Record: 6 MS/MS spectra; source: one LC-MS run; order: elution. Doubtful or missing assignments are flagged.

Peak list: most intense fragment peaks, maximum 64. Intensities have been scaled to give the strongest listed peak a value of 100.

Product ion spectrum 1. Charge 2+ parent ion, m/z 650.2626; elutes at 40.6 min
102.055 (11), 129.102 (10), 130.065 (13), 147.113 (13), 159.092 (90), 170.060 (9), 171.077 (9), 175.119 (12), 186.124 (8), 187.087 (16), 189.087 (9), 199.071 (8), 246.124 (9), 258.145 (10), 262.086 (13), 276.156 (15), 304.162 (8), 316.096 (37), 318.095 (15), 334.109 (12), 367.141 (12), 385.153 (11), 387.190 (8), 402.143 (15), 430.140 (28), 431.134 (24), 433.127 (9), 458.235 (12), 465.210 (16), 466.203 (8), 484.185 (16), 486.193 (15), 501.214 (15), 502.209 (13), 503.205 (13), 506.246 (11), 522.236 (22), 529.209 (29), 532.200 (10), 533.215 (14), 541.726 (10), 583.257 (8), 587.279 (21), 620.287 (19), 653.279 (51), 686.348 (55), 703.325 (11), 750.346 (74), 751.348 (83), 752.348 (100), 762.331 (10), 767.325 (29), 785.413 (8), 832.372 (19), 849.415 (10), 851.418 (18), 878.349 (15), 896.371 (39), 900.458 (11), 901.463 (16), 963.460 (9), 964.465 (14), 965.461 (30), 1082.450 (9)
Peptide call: ESWEM[Oxidation]NTEEK with an M+1 precursor
Confidence: secure, 99%
Runners-up: none found
Monoisotopic mass: 1297.5132 Da
Explained intensity: 29%
Order not shown by the fragments: E1-S2, T7-E8
Fragment ions:
a(1)	102.06
y(1)-18	129.10
y(1)	147.11
Imm-W	159.09
a(2)	189.09
b(2)-18	199.07
y(2)-18	258.15
y(2)	276.16
b(3)-18	385.15
y(3)-18	387.19
y(4)	506.25
b(4)	532.20
y(8)-17^2	533.22
y(8)^2	541.73
y(5)	620.29
y(6)-64	703.33
y(6)	767.33
y(7)-64	832.37
y(7)-18	878.35
y(7)	896.37
y(8)	1082.45

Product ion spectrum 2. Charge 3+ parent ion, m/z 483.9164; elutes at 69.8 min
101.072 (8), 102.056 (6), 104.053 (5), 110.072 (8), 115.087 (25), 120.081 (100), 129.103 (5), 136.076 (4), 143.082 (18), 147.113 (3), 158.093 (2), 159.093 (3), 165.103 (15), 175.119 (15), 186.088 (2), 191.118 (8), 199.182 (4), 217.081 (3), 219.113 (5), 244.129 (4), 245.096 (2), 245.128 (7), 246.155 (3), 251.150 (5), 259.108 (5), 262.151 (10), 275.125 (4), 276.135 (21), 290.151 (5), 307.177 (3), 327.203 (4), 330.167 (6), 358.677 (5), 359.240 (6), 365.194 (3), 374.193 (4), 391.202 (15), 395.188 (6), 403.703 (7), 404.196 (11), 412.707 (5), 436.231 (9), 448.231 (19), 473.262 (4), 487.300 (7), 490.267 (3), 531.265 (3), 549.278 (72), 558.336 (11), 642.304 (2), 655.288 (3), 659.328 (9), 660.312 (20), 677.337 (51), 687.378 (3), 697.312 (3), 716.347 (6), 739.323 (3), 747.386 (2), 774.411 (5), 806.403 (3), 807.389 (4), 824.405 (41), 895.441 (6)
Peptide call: HHVVQDMLVPM[Oxidation]K
Confidence: favoured, 75%
Runners-up: none of these, outside chance, 25%
Fragment ions:
Imm-Q	101.07
Imm-M	104.05
Imm-H	110.07
y(1)-18	129.10
y(1)	147.11
b(2)	275.13
y(3)-64	327.20
b(6)^2	358.68
b(3)	374.19
y(3)	391.20
b(4)	473.26
y(4)	490.27
b(6)	716.35

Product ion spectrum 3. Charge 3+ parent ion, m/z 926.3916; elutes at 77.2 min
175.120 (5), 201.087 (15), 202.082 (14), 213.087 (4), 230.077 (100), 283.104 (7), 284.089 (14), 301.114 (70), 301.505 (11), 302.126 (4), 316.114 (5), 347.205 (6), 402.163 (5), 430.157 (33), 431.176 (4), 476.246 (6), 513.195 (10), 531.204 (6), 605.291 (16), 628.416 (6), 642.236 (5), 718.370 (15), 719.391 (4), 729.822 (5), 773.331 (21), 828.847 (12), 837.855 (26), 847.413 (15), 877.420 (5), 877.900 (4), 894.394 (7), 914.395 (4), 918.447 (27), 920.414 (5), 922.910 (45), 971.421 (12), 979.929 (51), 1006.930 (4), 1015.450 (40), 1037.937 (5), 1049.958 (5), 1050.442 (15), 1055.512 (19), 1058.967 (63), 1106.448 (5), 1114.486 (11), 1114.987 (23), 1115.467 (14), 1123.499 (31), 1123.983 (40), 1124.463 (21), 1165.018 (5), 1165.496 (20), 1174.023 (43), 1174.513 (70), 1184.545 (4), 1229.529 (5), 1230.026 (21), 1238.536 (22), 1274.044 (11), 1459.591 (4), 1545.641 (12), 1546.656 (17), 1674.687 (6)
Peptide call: NDAETESANGLESC[Carbamidomethyl]NEHAEIEEATR with an M+1 precursor
Confidence: secure, 99%
Runners-up: none found
Monoisotopic mass: 2775.1526 Da
Explained intensity: 82%
From protein: SR-related CTD associated factor 11 (SCAF11, A0A8V0YU33)
Order not shown by the fragments: N1-D2, C14-N15, A23-T24
Fragment ions:
y(1)	175.12
internal AE	201.09
a(2)	202.08
b(2)	230.08
b(3)-18	283.10
b(3)-17	284.09
b(3)	301.11
internal DAE	316.11
y(3)	347.21
a(4)	402.16
b(4)	430.16
internal AETE	431.18
y(4)	476.25
b(5)-18	513.20
b(5)	531.20
y(5)	605.29
b(6)-18	642.24
y(6)	718.37
y(12)^2	729.82
y(13)^2	773.33
y(14)-18^2	828.85
y(14)^2	837.86
y(7)	847.41
y(15)^2	894.39
y(16)-17^2	914.40
y(8)	918.45
y(16)^2	922.91
y(17)-17^2	971.42
y(17)^2	979.93
y(18)-17^2	1006.93
y(18)^2	1015.45
y(19)-18^2	1049.96
y(19)-17^2	1050.44
y(9)	1055.51
y(19)^2	1058.97
y(20)-18^2	1114.49
y(20)-17^2	1114.99
y(20)^2	1123.50
y(21)-18^2	1165.02
y(21)-17^2	1165.50
y(21)^2	1174.02
y(10)	1184.55
y(22)-18^2	1229.53
y(22)-17^2	1230.03
y(22)^2	1238.54
y(23)^2	1274.04
y(13)	1545.64
y(13) M+1	1546.66
y(14)	1674.69

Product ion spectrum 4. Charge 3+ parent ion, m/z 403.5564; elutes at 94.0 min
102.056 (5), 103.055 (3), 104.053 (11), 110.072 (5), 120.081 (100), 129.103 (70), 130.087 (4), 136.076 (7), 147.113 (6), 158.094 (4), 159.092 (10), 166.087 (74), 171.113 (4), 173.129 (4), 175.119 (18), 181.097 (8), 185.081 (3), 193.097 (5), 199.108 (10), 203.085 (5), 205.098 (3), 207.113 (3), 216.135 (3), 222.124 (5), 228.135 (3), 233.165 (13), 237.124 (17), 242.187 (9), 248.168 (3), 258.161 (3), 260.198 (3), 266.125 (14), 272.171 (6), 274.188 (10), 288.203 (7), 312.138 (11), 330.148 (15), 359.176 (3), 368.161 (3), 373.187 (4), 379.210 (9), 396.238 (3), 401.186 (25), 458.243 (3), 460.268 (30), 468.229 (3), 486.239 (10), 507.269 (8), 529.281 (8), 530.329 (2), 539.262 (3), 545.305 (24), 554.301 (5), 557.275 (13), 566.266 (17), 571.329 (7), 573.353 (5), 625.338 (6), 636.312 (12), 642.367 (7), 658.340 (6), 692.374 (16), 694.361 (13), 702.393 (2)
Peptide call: AH[Carbamidomethyl]LQELWVR
Confidence: uncertain, 60%
Runners-up: [Carbamidomethyl]-AHLQELWVR, outside chance, 15%; none of these, outside chance, 25%
Localization is not certain.
Fragment ions (top candidate):
Imm-E	102.06
Imm-H	110.07
y(1)-17	158.09
Imm-W	159.09
y(1)	175.12
y(3)-17^2	222.12
b(2)	266.13
y(2)	274.19
b(3)	379.21
y(3)	460.27
b(4)	507.27
y(4)	573.35
b(5)	636.31
y(5)	702.39

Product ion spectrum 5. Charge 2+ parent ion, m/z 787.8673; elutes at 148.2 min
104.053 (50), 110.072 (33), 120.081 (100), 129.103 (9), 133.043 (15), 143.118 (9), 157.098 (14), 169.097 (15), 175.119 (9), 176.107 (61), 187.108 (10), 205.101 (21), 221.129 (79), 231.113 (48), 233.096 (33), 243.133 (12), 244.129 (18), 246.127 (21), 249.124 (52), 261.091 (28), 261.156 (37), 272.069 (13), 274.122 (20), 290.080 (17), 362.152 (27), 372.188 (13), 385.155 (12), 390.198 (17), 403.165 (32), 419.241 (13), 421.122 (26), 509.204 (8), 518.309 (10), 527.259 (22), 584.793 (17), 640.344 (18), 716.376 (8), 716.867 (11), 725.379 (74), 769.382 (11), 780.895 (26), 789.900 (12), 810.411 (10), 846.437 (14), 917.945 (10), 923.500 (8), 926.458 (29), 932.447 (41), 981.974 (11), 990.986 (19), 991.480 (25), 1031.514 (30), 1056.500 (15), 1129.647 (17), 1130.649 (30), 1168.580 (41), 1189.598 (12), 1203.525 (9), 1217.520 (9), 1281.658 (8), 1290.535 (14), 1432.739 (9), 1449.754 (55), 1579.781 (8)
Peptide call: GLLSSDYQFSWDR with an M+1 precursor
Confidence: outside chance, 35%
Runners-up: none of these, favoured, 65%
Fragment ions:
Imm-F	120.08
a(2)	143.12
y(1)	175.12
y(9)	1203.53
y(10)	1290.54

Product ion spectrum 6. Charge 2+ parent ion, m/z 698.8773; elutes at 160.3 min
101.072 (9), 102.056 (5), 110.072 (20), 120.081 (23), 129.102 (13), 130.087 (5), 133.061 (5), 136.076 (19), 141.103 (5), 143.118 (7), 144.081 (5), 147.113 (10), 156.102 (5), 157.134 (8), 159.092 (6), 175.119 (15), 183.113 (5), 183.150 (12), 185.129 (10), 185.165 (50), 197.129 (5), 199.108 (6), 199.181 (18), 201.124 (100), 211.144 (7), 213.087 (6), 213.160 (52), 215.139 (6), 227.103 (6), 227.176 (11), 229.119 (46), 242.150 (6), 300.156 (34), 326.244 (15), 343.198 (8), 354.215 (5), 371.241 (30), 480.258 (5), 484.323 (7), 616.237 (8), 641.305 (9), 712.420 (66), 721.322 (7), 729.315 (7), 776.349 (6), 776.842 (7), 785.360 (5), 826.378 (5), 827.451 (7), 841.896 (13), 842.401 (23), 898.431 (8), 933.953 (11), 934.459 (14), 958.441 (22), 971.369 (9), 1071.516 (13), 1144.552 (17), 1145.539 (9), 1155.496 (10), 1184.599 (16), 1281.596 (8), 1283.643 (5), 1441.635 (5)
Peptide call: IVLLDESFHPLN
Confidence: secure, 99%
Runners-up: none found
Monoisotopic mass: 1395.7398 Da
Explained intensity: 29%
From protein: Alpha-2-macroglobulin (A2M, Q7SIH1)
Order not shown by the fragments: I1-V2, L4-F8, P10-L11
Fragment ions:
Imm-E	102.06
Imm-H	110.07
Imm-F	120.08
y(1)	133.06
a(2)	185.17
b(2)	213.16
y(2)-17	229.12
b(3)	326.24
y(3)	343.20
y(4)	480.26
y(7)-17	826.38
y(9)	1071.52
y(10)	1184.60

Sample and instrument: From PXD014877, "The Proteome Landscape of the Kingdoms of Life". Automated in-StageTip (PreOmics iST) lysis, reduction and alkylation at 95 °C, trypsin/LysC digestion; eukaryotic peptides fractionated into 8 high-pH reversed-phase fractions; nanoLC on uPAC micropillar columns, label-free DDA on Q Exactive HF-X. Sample details: organism: Gallus gallus; fraction: high-pH fraction 7. The digest was prepared with trypsin. How were the ions fragmented? By HCD.